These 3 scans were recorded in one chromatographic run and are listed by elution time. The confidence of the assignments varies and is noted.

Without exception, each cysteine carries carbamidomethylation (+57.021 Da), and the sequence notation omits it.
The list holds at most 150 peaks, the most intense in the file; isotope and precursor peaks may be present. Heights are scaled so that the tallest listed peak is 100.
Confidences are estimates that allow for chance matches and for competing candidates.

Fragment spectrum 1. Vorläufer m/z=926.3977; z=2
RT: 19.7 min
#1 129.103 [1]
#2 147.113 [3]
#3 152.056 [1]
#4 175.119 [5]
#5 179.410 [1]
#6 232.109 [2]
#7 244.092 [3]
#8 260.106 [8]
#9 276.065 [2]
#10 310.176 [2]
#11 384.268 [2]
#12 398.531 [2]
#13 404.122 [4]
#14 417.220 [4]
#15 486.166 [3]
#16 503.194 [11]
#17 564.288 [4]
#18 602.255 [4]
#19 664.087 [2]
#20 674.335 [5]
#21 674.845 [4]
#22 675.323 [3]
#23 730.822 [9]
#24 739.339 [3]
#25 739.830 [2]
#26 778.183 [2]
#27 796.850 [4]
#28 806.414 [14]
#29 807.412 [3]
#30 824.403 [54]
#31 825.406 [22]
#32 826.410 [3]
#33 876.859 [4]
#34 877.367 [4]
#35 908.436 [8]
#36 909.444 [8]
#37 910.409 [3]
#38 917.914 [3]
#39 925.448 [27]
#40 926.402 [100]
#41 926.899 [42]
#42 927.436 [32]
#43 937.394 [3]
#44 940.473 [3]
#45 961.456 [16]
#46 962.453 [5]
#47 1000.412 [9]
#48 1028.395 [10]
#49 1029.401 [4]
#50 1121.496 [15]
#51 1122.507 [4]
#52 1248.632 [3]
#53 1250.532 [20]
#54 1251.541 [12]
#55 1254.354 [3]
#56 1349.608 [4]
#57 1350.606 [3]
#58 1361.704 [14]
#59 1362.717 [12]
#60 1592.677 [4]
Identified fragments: 175.119: y1+; 417.220: y3+; 564.288: y4+; 824.403: y6+; 961.456: y7+; 1121.496: y8+; 1250.532: y9+; 1349.608: y10+; 739.339: y11++; 1592.677: y12+; 796.850: y12++; 876.859: y13++; 260.106: b2+; 503.194: b4+; 602.255: b5+; 1028.395: b8+; 730.822: y11-NH3++; 486.166: b4-NH3+; 232.109: a2+; 926.402: precursor++; 244.092: internal N(deam)Q; 276.065: internal CN(deam); 404.122: internal CN(deam)Q; 825.406: y6+ M+1; 826.410: y6+ M+2; 877.367: y13++ M+1; 926.899: precursor++ M+1; 962.453: y7+ M+1; 1029.401: b8+ M+1; 1122.507: y8+ M+1; 1251.541: y9+ M+1; 1350.606: y10+ M+1
Ranked matches: {"VCN(deam)QVECHPYFNQR": "low", "VCNQ(deam)VECHPYFNQR": "low"}
The site of the modification is ambiguous.

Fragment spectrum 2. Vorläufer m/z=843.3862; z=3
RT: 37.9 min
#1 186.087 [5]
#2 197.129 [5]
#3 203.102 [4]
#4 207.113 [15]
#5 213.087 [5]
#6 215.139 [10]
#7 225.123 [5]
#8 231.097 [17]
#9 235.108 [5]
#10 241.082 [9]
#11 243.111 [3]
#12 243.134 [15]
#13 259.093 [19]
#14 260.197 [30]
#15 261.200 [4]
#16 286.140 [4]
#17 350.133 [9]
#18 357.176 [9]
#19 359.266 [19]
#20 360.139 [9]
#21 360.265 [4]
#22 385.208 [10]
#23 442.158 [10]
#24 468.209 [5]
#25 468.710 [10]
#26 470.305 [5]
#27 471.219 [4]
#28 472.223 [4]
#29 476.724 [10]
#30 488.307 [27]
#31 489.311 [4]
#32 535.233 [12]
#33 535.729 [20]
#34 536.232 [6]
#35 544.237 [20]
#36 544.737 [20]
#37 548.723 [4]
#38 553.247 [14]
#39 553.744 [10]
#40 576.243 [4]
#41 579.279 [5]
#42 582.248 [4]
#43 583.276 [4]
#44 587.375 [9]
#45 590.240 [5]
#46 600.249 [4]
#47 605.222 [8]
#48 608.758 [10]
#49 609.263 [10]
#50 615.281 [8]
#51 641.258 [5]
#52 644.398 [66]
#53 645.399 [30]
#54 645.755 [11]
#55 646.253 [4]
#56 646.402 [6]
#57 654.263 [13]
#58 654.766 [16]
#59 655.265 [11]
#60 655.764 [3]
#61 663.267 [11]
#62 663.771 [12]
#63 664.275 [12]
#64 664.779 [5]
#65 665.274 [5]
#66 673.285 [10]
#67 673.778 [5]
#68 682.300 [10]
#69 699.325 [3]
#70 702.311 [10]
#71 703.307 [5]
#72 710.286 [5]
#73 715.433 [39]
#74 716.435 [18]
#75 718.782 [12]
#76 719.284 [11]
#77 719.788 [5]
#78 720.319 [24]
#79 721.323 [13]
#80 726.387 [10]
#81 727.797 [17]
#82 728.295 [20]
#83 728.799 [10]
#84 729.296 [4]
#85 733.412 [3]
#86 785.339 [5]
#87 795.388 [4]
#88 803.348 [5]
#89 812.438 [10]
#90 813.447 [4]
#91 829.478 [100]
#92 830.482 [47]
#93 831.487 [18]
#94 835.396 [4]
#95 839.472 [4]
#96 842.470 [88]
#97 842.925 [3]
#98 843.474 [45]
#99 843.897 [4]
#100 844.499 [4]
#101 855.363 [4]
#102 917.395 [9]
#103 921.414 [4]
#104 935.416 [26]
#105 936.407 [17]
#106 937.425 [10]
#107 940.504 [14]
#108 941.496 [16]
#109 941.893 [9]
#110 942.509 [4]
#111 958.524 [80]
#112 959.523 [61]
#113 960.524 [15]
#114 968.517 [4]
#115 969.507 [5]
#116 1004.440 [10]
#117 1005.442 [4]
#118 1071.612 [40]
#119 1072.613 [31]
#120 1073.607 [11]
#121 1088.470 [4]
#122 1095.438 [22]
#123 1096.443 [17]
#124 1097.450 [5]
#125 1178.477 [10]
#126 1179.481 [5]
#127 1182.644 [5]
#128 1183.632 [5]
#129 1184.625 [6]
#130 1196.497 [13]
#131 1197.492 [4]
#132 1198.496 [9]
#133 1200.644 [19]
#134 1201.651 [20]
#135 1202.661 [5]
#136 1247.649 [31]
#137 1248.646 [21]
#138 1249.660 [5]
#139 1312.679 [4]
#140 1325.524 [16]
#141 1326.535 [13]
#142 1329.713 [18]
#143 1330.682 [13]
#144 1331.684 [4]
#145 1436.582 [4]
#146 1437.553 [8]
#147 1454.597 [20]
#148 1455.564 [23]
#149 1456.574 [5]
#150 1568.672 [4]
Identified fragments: 260.197: y2+; 359.266: y3+; 488.307: y4+; 587.375: y5+; 644.398: y6+; 715.433: y7+; 829.478: y8+; 958.524: y9+; 1071.612: y10+; 1200.644: y11+; 470.305: y4-H2O+; 940.504: y9-H2O+; 941.496: y9-NH3+; 1182.644: y11-H2O+; 1183.632: y11-NH3+; 1312.679: y12-NH3+; 286.140: internal GVE; 357.176: internal LEN; 360.139: internal TEE; 385.208: internal GVEV; 261.200: y2+ M+1; 489.311: y4+ M+1; 645.399: y6+ M+1; 646.402: y6+ M+2; 716.435: y7+ M+1; 830.482: y8+ M+1; 831.487: y8+ M+2; 959.523: y9+ M+1; 960.524: y9+ M+2; 1072.613: y10+ M+1; 1073.607: y10+ M+2; 1184.625: y11-NH3+ M+1; 1201.651: y11+ M+1; 1202.661: y11+ M+2
Ranked matches: {"(ac)-FDSMISTNCTEELENAGVEVLK": "very high"}

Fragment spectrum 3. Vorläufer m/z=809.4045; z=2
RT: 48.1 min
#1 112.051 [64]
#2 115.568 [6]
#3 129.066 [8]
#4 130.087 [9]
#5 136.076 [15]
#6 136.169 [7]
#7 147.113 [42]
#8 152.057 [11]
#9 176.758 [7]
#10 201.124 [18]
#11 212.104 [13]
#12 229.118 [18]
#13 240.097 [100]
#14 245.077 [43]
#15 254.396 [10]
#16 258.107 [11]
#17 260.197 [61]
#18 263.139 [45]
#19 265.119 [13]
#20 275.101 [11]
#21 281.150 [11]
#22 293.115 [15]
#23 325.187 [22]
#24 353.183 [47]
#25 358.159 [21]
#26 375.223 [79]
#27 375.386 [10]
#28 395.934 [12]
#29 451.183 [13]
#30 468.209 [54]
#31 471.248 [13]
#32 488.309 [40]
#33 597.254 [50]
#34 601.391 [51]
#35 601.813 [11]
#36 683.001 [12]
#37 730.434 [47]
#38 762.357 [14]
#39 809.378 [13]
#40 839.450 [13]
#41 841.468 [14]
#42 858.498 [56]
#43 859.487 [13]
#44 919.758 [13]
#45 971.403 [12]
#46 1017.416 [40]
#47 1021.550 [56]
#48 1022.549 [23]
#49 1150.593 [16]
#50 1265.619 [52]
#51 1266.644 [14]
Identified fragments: 147.113: y1+; 260.197: y2+; 375.223: y3+; 488.309: y4+; 601.391: y5+; 730.434: y6+; 858.498: y7+; 1021.550: y8+; 1150.593: y9+; 1265.619: y10+; 240.097: b2+; 353.183: b3+; 468.209: b4+; 597.254: b5+; 1017.416: b8+; 130.087: y1-NH3+; 841.468: y7-NH3+; 451.183: b4-NH3+; 212.104: a2+; 325.187: a3+; 201.124: internal LD-CO; 229.118: internal LD; 245.077: internal DE; 258.107: internal QE; 265.119: internal EY-CO; 275.101: internal EY-H2O; 293.115: internal EY; 358.159: internal LDE; 471.248: internal ELLD; 136.076: imm Y; 1022.549: y8+ M+1
Ranked matches: {"(pyro)-QQLDEYQELLDIK": "very high"}

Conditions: organism=Homo sapiens. Experimental condition: run type: fraction series; strain: MHCC97H; material: cells; health: hepatocellular carcinoma; method: Q Exactive, data-dependent LC-MS/MS; fraction: fraction 1. Note that fragmentation was by HCD.